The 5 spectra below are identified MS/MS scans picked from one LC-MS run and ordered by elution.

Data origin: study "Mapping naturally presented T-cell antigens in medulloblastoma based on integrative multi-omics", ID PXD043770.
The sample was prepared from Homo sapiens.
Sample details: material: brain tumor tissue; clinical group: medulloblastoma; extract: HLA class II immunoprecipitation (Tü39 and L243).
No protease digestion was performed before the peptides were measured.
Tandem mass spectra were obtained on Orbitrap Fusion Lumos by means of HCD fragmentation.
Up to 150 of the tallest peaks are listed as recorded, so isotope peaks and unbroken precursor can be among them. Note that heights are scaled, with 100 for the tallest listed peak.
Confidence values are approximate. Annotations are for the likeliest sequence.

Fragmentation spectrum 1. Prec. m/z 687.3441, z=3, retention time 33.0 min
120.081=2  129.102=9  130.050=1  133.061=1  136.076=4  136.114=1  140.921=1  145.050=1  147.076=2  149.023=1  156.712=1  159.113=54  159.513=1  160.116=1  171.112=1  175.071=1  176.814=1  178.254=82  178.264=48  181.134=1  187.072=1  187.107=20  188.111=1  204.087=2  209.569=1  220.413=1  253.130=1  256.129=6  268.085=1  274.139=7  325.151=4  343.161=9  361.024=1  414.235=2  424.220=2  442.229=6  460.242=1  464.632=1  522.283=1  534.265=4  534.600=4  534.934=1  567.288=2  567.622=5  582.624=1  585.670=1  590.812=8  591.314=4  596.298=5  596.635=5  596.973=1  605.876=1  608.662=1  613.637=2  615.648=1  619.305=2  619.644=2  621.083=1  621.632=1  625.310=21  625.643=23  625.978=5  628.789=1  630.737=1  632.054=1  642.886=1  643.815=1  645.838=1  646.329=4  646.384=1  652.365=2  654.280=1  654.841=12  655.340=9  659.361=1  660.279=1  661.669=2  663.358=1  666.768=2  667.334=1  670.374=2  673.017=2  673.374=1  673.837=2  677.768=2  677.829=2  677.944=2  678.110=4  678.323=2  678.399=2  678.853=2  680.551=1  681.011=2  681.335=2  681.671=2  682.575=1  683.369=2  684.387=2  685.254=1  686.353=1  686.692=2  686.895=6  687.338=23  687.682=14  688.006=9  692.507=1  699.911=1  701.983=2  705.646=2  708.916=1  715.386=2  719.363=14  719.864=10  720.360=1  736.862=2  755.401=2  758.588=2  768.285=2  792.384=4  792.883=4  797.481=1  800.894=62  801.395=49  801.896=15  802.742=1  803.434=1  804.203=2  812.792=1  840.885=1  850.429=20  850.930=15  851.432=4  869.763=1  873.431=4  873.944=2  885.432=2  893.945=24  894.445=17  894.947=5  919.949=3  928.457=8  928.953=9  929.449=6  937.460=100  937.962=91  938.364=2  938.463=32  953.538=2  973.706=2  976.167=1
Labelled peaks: 147.076 y_1, 522.283 y_9²⁺, 590.812 y_10²⁺, 654.841 y_11²⁺, 719.363 y_12²⁺, 800.894 y_13²⁺, 850.429 y_14²⁺, 893.945 y_15²⁺, 596.298 y_15³⁺, 937.460 y_16²⁺, 625.310 y_16³⁺, 187.107 b_2, 274.139 b_3, 460.242 b_5, 130.050 y_1-NH3, 645.838 y_11-H2O²⁺, 646.329 y_11-NH3²⁺, 792.384 y_13-NH3²⁺, 885.432 y_15-NH3²⁺, 928.457 y_16-H2O²⁺, 256.129 b_3-H2O, 343.161 b_4-H2O, 442.229 b_5-H2O, 159.113 a_2, 681.335 precursor-H2O³⁺, 687.338 precursor³⁺, 175.071 internal SS, 136.076 imm Y, 160.116 a_2+i, 188.111 b_2+i, 591.314 y_10²⁺+i, 596.635 y_15³⁺+i, 596.973 y_15³⁺+2i, 625.643 y_16³⁺+i, 625.978 y_16³⁺+2i, 655.340 y_11²⁺+i, 681.671 precursor-H2O³⁺+i, 719.864 y_12²⁺+i, 720.360 y_12²⁺+2i, 792.883 y_13-NH3²⁺+i, 801.395 y_13²⁺+i, 801.896 y_13²⁺+2i, 850.930 y_14²⁺+i, 851.432 y_14²⁺+2i, 894.445 y_15²⁺+i, 894.947 y_15²⁺+2i, 928.953 y_16-H2O²⁺+i, 929.449 y_16-H2O²⁺+2i, 937.962 y_16²⁺+i, 938.463 y_16²⁺+2i
Sequences that fit:
1. SVSSVYEQHESTPLRGRQ: 0.99
Backbone bonds with an ion: 9 of 17; Protein's organism: Homo sapiens

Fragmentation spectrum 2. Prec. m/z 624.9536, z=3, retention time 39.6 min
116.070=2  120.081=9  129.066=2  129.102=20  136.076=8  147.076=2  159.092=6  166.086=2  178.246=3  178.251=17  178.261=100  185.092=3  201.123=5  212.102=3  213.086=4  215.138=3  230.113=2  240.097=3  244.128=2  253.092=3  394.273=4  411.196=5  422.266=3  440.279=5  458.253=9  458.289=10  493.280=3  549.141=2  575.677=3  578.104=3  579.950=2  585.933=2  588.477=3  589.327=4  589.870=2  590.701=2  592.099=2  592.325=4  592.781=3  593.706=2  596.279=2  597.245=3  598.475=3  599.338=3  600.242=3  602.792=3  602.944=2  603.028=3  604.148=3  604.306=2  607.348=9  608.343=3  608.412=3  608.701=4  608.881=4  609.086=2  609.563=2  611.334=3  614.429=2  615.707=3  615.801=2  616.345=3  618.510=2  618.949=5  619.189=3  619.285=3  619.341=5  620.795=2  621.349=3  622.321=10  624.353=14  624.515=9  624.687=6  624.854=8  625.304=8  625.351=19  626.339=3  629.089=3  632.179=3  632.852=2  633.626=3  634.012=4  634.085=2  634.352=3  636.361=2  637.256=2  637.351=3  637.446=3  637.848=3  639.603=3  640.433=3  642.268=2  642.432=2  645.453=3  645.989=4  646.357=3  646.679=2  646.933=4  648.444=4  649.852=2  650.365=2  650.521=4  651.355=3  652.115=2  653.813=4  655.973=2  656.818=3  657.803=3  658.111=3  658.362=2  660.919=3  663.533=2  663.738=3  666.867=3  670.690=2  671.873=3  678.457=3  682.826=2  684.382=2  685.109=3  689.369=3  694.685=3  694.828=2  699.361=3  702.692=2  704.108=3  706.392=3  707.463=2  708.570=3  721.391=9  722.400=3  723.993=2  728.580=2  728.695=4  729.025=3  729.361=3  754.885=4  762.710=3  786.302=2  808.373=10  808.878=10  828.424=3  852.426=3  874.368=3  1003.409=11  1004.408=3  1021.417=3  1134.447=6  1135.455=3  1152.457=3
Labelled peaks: 493.280 y_4, 622.321 y_5, 721.391 y_6, 852.426 y_7, 808.373 y_13²⁺, 1021.417 b_8, 1152.457 b_9, 129.102 y_1-H2O, 240.097 b_2-H2O, 596.279 b_5-H2O, 874.368 b_7-H2O, 1003.409 b_8-H2O, 1134.447 b_9-H2O, 230.113 a_2, 618.949 precursor-H2O³⁺, 136.076 imm Y, 619.285 precursor-H2O³⁺+i, 722.400 y_6+i, 808.878 y_13²⁺+i, 1004.408 b_8-H2O+i, 1135.455 b_9-H2O+i
Sequences that fit:
1. EQAERYDEMVESMKK: 0.90
Backbone bonds with an ion: 5 of 14; Protein's organism: Homo sapiens

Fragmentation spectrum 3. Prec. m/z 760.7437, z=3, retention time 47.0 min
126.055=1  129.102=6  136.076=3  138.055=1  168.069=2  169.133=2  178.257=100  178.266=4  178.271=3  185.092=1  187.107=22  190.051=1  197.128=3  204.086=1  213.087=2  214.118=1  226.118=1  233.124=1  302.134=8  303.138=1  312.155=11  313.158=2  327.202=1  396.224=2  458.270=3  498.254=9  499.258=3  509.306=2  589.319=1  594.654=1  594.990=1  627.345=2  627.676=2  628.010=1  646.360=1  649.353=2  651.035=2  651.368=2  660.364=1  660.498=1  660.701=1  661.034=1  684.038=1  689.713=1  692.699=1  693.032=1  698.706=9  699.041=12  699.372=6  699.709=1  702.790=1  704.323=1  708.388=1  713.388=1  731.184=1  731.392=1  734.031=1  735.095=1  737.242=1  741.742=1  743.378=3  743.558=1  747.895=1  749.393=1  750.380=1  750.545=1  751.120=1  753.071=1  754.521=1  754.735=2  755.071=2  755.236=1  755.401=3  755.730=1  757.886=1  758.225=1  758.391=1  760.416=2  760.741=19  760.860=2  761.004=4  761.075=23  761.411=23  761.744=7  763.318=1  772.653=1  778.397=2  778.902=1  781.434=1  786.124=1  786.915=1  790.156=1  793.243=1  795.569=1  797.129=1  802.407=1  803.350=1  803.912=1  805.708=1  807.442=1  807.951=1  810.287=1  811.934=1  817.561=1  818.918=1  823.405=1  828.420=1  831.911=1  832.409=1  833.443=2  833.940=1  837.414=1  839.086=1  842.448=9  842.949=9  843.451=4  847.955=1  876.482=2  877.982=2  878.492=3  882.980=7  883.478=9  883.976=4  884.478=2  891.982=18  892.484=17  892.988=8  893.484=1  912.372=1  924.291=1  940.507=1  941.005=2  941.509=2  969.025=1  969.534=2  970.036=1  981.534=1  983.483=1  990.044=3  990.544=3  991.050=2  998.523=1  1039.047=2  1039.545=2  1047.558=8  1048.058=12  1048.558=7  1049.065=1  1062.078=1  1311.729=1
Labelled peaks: 187.107 y_2, 302.134 y_3, 498.254 y_5, 969.025 y_17²⁺, 713.388 b_7, 649.353 b_11²⁺, 778.397 b_14²⁺, 842.448 b_15²⁺, 891.982 b_16²⁺, 940.507 b_17²⁺, 990.044 b_18²⁺, 1047.558 b_19²⁺, 708.388 y_7-NH3, 833.443 b_15-H2O²⁺, 882.980 b_16-H2O²⁺, 981.534 b_18-NH3²⁺, 1039.047 b_19-NH3²⁺, 754.735 precursor-H2O³⁺, 760.741 precursor³⁺, 312.155 internal PVD, 303.138 y_3+i, 313.158 internal PVD+i, 499.258 y_5+i, 755.071 precursor-H2O³⁺+i, 755.401 precursor-H2O³⁺+2i, 755.730 precursor-H2O³⁺+3i, 761.075 precursor³⁺+i, 761.411 precursor³⁺+2i, 761.744 precursor³⁺+3i, 778.902 b_14²⁺+i, 833.940 b_15-H2O²⁺+i, 842.949 b_15²⁺+i, 843.451 b_15²⁺+2i, 883.478 b_16-H2O²⁺+i, 883.976 b_16-H2O²⁺+2i, 884.478 b_16-H2O²⁺+3i, 892.484 b_16²⁺+i, 892.988 b_16²⁺+2i, 893.484 b_16²⁺+3i, 990.544 b_18²⁺+i, 991.050 b_18²⁺+2i, 1039.545 b_19-NH3²⁺+i, 1048.058 b_19²⁺+i, 1048.558 b_19²⁺+2i, 1049.065 b_19²⁺+3i
Sequences that fit:
1. GTGQKQIWRIEGSNKVPVDPA: 0.90
Backbone bonds with an ion: 9 of 20; Protein's organism: Homo sapiens

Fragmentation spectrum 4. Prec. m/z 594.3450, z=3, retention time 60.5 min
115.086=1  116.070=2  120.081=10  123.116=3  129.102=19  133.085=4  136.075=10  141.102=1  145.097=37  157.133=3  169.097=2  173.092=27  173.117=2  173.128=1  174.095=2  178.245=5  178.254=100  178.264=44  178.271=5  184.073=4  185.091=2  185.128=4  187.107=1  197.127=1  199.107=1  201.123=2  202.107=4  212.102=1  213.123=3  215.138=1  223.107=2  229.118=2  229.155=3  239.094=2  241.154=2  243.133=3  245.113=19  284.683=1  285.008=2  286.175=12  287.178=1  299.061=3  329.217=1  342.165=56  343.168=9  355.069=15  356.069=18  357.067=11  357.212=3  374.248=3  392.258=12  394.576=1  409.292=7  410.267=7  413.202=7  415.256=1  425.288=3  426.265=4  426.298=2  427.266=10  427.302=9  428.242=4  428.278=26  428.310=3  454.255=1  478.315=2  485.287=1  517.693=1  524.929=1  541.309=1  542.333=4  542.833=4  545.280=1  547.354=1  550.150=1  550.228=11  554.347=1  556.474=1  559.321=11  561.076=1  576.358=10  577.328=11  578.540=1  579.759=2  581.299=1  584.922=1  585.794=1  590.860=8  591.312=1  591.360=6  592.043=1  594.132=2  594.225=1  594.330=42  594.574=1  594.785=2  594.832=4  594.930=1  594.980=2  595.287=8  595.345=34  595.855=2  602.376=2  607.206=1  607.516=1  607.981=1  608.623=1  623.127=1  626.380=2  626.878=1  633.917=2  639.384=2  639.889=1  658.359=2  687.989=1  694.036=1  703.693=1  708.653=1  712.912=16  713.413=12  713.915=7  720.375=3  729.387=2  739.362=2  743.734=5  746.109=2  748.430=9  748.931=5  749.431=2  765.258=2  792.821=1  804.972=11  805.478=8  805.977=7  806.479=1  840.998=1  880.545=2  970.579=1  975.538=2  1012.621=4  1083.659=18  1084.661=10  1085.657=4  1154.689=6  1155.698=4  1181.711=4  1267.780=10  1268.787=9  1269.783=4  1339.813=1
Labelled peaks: 245.113 y_2, 342.165 y_3, 413.202 y_4, 880.545 y_8, 712.912 y_13²⁺, 748.430 y_14²⁺, 804.972 y_15²⁺, 173.092 b_2, 286.175 b_3, 357.212 b_4, 145.097 a_2, 329.217 a_4, 658.359 internal PSTMKI, 174.095 b_2+i, 287.178 b_3+i, 343.168 y_3+i, 713.413 y_13²⁺+i, 713.915 y_13²⁺+2i, 748.931 y_14²⁺+i, 749.431 y_14²⁺+2i, 805.478 y_15²⁺+i, 805.977 y_15²⁺+2i, 806.479 y_15²⁺+3i
Sequences that fit:
1. TALAPSTMKIKIIAPPE: 0.90
Backbone bonds with an ion: 7 of 16

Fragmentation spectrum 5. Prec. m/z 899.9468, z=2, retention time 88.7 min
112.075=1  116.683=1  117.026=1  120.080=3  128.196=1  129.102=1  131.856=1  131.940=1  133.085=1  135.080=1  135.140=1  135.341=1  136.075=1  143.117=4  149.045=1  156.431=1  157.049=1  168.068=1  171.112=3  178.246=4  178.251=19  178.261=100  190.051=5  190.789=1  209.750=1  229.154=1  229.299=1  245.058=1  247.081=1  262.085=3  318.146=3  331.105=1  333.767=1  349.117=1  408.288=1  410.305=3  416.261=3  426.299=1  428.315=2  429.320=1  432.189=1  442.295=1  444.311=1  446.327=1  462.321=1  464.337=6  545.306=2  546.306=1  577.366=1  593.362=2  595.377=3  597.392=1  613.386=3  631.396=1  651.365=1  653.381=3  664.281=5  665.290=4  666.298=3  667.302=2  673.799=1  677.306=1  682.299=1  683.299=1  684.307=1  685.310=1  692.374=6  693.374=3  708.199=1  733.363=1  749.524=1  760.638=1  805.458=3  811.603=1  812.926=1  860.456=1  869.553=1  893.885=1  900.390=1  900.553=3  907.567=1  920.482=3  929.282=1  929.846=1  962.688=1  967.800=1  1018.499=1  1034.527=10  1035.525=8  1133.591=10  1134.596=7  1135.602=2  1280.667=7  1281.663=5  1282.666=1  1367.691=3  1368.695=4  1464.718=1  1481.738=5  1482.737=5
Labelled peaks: 416.261 y_4, 545.306 y_5, 692.374 y_6, 805.458 y_7, 920.482 y_8, 1034.527 y_9, 1133.591 y_10, 1280.667 y_11, 1367.691 y_12, 1481.738 y_13, 171.112 b_2, 318.146 b_3, 432.189 b_4, 1464.718 y_13-NH3, 143.117 a_2, 331.105 internal M[Oxidation]NS-H2O, 349.117 internal M[Oxidation]NS, 546.306 internal IFER, 120.080 imm F, 693.374 y_6+i, 1035.525 y_9+i, 1134.596 y_10+i, 1135.602 y_10+2i, 1281.663 y_11+i, 1282.666 y_11+2i, 1368.695 y_12+i, 1482.737 y_13+i
Sequences that fit:
1. GIM[Oxidation]NSFVNDIFERIAG: 0.99
Backbone bonds with an ion: 11 of 15